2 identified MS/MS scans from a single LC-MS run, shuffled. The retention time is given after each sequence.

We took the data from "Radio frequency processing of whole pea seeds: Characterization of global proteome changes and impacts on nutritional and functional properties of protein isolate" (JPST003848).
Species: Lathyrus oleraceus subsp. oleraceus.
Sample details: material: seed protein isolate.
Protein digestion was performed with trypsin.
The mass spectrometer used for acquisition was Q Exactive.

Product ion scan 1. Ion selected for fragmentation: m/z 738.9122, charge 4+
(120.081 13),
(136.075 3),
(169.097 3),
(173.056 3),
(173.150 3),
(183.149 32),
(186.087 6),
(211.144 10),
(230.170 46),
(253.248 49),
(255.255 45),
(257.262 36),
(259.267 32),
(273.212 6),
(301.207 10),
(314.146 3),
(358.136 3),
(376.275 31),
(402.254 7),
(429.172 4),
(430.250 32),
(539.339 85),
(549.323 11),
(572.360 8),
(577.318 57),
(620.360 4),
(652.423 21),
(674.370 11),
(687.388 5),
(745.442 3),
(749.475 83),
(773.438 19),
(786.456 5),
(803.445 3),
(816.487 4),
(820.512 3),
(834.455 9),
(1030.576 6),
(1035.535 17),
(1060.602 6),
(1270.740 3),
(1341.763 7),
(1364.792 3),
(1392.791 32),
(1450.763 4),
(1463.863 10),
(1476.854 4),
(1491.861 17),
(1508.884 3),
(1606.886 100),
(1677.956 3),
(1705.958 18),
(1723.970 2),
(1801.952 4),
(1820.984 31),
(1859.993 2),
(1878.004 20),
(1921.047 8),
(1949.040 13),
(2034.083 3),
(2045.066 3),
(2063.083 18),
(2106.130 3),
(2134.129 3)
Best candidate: (+229.16)-AEFPVFDK(+229.16)VDVNGANAAPIYK(+229.16)
Match probability: 0.90
Matched peaks:
immonium F: 120.081
immonium Y: 136.075
internal AP: 169.097
internal PI-CO: 183.149
internal AN: 186.087
internal PI: 211.144
tag ion: 230.170
a1: 273.212
b1: 301.207
internal GANA: 314.146
y1: 376.275
a2: 402.254
b2: 430.250
y2: 539.339
a3: 549.323
internal DK(+229.16)V: 572.360
b3: 577.318
internal FDK(+229.16): 620.360
y3: 652.423
b4: 674.370
internal DK(+229.16)VD: 687.388
a5: 745.442
y4: 749.475
b5: 773.438
y5: 820.512
b7: 1035.535
a8: 1364.792
b8: 1392.791
a9: 1463.863
b9: 1491.861
b10: 1606.886
a11: 1677.956
b11: 1705.958
b13-NH3: 1859.993
b15-NH3: 2045.066
RT: 73.2 min

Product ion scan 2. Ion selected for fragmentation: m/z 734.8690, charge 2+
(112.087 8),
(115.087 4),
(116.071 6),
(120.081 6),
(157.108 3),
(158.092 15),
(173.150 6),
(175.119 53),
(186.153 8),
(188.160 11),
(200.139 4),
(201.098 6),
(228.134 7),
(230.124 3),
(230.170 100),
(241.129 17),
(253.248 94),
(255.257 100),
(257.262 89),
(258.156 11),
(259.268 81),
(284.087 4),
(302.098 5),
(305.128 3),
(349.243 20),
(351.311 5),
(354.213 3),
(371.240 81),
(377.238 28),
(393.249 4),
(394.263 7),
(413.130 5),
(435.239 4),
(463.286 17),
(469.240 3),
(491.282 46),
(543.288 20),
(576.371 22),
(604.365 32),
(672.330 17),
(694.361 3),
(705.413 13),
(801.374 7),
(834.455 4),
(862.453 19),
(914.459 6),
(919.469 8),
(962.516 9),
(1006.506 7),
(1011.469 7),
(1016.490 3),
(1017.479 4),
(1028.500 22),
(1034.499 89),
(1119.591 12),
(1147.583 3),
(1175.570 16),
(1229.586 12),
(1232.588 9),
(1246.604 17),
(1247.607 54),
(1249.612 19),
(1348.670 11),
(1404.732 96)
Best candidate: (+229.16)-FNLEEGDIM(+15.99)R
Match probability: 0.99
Matched peaks:
immonium R-NH3: 112.087
immonium F: 120.081
y1-H2O: 157.108
y1-NH3: 158.092
y1: 175.119
tag ion: 230.170
y2-CH4SO: 258.156
internal EGD-H2O: 284.087
internal EGD: 302.098
y2-NH3: 305.128
a1: 349.243
y3-CH4SO: 371.240
b1: 377.238
y3: 435.239
a2: 463.286
b2: 491.282
y5-CH4SO: 543.288
a3: 576.371
b3: 604.365
y6-CH4SO: 672.330
y7-CH4SO: 801.374
a5: 834.455
b5: 862.453
y8-CH4SO: 914.459
b6: 919.469
a7: 1006.506
b7-H2O: 1016.490
b7-NH3: 1017.479
y9-CH4SO: 1028.500
b7: 1034.499
a8: 1119.591
b8: 1147.583
RT: 49.1 min